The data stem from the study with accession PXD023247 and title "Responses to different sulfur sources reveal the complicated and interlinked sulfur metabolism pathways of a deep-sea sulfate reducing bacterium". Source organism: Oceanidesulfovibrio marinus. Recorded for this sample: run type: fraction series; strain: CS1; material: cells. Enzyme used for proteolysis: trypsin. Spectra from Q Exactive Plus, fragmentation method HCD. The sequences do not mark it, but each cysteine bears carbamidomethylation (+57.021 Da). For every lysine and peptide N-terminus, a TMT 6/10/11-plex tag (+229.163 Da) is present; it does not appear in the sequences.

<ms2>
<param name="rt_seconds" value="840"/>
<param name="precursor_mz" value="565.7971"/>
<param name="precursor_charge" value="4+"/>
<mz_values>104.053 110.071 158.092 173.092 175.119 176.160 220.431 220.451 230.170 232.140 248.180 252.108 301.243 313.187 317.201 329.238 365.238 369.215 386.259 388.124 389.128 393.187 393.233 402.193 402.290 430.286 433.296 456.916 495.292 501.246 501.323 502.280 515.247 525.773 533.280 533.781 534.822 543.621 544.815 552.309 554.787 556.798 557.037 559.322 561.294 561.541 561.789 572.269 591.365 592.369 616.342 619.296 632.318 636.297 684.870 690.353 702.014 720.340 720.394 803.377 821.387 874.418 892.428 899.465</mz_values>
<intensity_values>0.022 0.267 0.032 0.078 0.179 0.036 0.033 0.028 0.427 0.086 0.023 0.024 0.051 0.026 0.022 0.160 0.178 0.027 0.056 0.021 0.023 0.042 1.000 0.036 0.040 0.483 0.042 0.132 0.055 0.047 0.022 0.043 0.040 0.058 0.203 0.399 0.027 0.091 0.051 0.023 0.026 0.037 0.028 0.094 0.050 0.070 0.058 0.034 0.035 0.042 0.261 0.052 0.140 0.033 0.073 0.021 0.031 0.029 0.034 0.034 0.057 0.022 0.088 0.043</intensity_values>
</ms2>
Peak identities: 175.12 y1 +R, 632.32 y6, 495.29 y7 2+ +K, 559.32 y8 2+ +Q, 616.34 y9 2+ +N, 684.87 y10 2+ +H, 456.92 y10 3+, 720.39 y11 2+ +A, 619.30 b3 +MEE, 720.34 b4 +T, 821.39 b5 +T, 892.43 b6 +A, 515.25 b7 2+ +H, 572.27 b8 2+ +N, 636.30 b9 2+ +Q, 543.62 b10 3+ +K, 158.09 y1-NH3, 803.38 b5-H2O, 874.42 b6-H2O, 561.29 precursor-H2O 4+, 561.54 precursor-NH3 4+, 104.05 M immonium, 110.07 H immonium, 230.17 tag ion, 561.79 precursor-NH3 4+ M+1
Candidates: {"MEETTAHNQKPGMTAR": "99%"}
PTMs: only the fixed ones
Elemental formula: C88[13C]8H160N26[15N]2O30S2
Monoisotopic mass: 2259.1506 Da
Share of listed intensity explained: 39%
Backbone bonds with an ion: 9 of 15
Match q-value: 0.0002
Taxon: Oceanidesulfovibrio marinus
Stretches of unproven order: M1-E3, P11-A15